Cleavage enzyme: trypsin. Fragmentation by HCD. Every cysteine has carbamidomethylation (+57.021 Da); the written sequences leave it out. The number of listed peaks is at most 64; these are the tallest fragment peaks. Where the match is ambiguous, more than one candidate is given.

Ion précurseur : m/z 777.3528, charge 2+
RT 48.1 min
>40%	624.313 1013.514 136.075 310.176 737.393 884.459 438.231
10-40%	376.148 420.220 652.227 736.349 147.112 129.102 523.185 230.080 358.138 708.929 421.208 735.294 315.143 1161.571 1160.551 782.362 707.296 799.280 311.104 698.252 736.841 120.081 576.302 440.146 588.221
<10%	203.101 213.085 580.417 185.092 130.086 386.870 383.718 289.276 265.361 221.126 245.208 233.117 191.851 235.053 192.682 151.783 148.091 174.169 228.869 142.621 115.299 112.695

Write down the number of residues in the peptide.
Length: 11 residues.

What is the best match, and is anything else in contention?
ETYM[Oxidation]EFLWQYK
Estimated confidence: almost certain, 99%
Alternative assignments: none

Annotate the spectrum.
624.313 is y4; 1013.514 is y7; 136.075 is immonium Y; 310.176 is y2; 737.393 is y5; 884.459 is y6; 438.231 is y3; 376.148 is b3-H2O; 420.220 is y3-H2O; 652.227 is b5-H2O; 147.112 is y1; 129.102 is y1-H2O; 523.185 is b4-H2O; 421.208 is y3-NH3; 315.143 is WQ internal; 1160.551 is y8; 311.104 is YM[Oxidation] internal; 120.081 is immonium F; 440.146 is YM[Oxidation]E internal; 203.101 is a2; 213.085 is b2-H2O; 130.086 is y1-NH3

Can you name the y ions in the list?
y1, y2, y3, y4, y5, y6, y7 and y8.

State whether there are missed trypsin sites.
None present.

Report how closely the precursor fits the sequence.
The calculated value is m/z 777.3527, and the resulting error is +0.1 ppm.